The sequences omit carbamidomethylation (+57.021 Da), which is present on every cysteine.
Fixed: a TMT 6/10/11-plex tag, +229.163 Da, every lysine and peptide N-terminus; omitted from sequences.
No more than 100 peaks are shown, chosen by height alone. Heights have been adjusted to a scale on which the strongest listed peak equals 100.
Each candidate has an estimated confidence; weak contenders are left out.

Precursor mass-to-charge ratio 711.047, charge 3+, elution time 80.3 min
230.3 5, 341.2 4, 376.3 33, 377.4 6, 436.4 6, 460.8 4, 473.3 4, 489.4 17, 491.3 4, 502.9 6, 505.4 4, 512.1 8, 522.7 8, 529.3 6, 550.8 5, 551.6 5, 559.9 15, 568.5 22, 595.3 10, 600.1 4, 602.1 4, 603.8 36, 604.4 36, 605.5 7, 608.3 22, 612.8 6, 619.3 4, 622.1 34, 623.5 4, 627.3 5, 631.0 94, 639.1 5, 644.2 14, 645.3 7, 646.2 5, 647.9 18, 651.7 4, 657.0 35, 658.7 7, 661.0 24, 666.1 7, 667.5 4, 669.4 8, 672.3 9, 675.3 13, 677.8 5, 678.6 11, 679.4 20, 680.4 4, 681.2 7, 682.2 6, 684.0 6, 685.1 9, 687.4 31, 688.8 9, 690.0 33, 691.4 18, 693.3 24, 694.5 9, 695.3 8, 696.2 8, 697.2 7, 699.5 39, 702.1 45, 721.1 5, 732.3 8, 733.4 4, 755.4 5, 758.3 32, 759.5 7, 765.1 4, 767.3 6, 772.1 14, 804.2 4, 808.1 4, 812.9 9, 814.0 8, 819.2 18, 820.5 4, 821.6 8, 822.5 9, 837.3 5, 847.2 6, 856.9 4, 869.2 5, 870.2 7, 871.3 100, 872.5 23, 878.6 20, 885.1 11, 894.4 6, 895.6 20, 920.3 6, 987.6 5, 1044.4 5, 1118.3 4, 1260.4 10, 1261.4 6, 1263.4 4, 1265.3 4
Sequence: EGDNILPDQTSQDLK, firm, 99%
Monoisotopic mass: 2130.1210 Da | Share of listed intensity explained: 38% | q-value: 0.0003 | Protein: Cell death regulator Aven (AVEN, Q9NQS1) | Location: 298-312 | Stretches of unproven order: E1-I5, P7-T10
Annotation:
  871.3 b6
  631.0 y9^2
  604.4 y3
  657.0 b10^2
  376.3 y1
  758.3 b5
  687.4 y10^2
  878.6 b14^2
  691.4 b11-18^2
  647.9 b10-18^2
  489.4 y2
  1260.4 y9
  812.9 b13-18^2
  732.3 y4
  605.5 y3 13C
  1261.4 y9 13C
  377.4 y1 13C
  627.3 b4-18
  733.4 y4 13C

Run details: The sample comes from Homo sapiens. The sample: run type: fraction series; material: hiPSC-derived pancreatic endocrine cells and adult pancreatic islets (mixed in TMT pool); extract: basic pH reversed-phase peptide fraction. Proteins were digested with trypsin. MS instrument: Orbitrap Fusion | fragmentation: CID. MS2 resolution: low (0.5 m/z tolerance).